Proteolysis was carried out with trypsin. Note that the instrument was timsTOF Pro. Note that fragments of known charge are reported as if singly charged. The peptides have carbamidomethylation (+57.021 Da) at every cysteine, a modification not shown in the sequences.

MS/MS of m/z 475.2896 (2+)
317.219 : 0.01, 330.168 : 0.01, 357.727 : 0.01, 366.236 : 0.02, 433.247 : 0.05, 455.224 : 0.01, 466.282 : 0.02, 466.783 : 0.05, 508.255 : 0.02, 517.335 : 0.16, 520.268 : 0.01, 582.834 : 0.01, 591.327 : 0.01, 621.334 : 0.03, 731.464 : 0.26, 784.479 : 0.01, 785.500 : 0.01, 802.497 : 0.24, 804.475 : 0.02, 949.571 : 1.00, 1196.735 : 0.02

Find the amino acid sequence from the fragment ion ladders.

The precursor sits at m/z 475.2896 with charge 2+, so the neutral mass is 948.565 Da.

Reading from the C-terminal end, the y series starts at water plus a proton (19.018):
y 317.219: +298.201 = residues left unassigned
y 517.335: +200.116 = possibly L/I + S, or T + V
y 731.464: +214.129 = possibly L/I + T
y 802.497: +71.033 = A
MH+ - last y ion: 147.07 = F

b ions, from the N-terminus, starting at a proton (1.007):
b 433.247: +432.240 = residues left unassigned
b 520.268: +87.021 = S

Across the two ladders, b 520.268 to the complement of y 317.219: 113.09 = L/I

Sequence with mass gaps: FA(214.129 Da)SL(298.201 Da). L = Leu or Ile.

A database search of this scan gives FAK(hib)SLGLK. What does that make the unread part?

- K(hib): calculated 214.132, observed 214.129
- GLK: calculated 298.200, observed 298.201
Calculated mass 948.564 Da; observed 948.565 Da.

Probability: 90%
Ion assignments:
mz,ion
317.22,y3
357.73,y6-NH3^2+
366.24,y6^2+
433.25,b3
466.28,precursor-H2O^2+
466.78,precursor-NH3^2+
517.34,y5
520.27,b4
731.46,y6
784.48,y7-H2O
802.50,y7
949.57,precursor